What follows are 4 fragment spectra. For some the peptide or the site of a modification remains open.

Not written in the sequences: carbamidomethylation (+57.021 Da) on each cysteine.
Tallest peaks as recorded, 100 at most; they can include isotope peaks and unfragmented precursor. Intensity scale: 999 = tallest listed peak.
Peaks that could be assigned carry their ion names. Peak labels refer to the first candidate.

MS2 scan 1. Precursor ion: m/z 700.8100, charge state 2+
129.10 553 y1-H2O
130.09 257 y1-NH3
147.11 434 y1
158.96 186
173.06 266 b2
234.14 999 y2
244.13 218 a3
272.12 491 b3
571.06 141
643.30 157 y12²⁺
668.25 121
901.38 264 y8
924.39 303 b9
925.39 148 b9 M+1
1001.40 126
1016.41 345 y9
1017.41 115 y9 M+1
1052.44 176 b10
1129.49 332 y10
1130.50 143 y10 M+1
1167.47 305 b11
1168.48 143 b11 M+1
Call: DGVLDSVTDQDSK plus a sodium ion in place of a proton (+21.982 Da), site not determined (90%)

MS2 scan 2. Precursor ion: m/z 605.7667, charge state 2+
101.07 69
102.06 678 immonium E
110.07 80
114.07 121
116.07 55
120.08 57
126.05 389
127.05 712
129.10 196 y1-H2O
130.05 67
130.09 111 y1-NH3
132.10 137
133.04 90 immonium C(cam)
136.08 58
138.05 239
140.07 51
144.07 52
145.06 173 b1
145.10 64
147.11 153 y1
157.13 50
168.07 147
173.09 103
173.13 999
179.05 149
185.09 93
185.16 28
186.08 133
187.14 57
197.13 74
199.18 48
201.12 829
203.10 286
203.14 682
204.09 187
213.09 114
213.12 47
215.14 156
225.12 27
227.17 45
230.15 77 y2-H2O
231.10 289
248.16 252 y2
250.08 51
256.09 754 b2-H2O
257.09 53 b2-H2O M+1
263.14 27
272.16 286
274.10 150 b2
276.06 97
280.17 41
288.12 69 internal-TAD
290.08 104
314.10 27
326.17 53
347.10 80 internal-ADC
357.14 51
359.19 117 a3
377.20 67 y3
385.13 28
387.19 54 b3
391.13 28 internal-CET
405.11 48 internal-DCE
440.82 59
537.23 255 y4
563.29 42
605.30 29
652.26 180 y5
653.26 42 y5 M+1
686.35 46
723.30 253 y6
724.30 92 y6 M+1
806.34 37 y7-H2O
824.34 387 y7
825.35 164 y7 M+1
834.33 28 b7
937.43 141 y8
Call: [+43.0058]-TELTADCETK (90%)
Mods: carbamylation on the N-terminus | Monoisotopic mass: 1209.5183 Da

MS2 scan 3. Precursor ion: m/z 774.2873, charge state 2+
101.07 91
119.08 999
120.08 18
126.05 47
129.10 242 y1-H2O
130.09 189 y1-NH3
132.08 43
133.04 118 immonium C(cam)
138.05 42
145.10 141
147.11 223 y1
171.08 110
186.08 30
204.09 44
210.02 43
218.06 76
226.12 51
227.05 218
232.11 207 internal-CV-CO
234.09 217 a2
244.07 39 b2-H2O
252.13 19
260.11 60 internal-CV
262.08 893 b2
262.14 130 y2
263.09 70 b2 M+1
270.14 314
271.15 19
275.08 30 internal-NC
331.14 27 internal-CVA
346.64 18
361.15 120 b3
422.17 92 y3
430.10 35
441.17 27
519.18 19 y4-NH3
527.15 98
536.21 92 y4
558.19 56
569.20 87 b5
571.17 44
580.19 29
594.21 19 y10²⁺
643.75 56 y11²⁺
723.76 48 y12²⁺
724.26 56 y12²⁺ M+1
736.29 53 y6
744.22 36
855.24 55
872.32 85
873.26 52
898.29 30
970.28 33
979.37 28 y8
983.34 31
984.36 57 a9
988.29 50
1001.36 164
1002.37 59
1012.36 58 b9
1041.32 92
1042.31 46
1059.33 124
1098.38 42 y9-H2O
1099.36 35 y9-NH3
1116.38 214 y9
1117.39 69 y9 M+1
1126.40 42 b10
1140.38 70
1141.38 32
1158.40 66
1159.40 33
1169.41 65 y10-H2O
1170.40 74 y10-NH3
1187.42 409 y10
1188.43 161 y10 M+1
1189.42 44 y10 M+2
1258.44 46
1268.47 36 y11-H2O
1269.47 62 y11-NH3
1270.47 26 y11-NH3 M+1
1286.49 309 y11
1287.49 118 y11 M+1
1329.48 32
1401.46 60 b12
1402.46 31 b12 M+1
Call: TCVADENAENCDK + a sodium ion in place of a proton (+21.982 Da) (site open) (90%)

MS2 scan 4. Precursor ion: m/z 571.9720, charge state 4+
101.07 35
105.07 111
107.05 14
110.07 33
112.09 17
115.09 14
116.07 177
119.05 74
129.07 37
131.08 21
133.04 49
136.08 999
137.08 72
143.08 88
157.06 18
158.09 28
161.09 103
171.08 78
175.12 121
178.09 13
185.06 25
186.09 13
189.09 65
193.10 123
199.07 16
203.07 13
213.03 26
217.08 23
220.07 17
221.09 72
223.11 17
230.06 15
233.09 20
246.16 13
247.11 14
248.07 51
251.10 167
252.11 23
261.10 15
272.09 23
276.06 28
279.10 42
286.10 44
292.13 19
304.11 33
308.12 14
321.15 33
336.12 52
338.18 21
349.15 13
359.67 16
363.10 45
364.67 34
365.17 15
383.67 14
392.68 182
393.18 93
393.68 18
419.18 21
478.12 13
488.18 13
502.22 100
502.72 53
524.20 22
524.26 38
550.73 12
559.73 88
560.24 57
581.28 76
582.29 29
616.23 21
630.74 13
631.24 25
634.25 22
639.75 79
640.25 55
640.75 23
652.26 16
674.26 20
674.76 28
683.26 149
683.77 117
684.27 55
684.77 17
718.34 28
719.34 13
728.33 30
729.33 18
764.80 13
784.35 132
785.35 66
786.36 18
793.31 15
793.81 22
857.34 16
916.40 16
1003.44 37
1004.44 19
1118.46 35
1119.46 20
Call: no reliable match

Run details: Taxon: Rattus norvegicus. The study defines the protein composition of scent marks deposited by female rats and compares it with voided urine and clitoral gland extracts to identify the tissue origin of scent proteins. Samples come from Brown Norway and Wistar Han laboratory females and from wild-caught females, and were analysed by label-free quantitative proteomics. Scent marks, urine or clitoral gland extracts diluted in 25 mM ammonium bicarbonate, in-solution trypsin digestion; nanoLC C18 (50 cm) 3-40% acetonitrile gradient, Q Exactive or Q Exactive HF, DDA top-10 HCD, label-free quantification. Proteins were subjected to digestion with trypsin.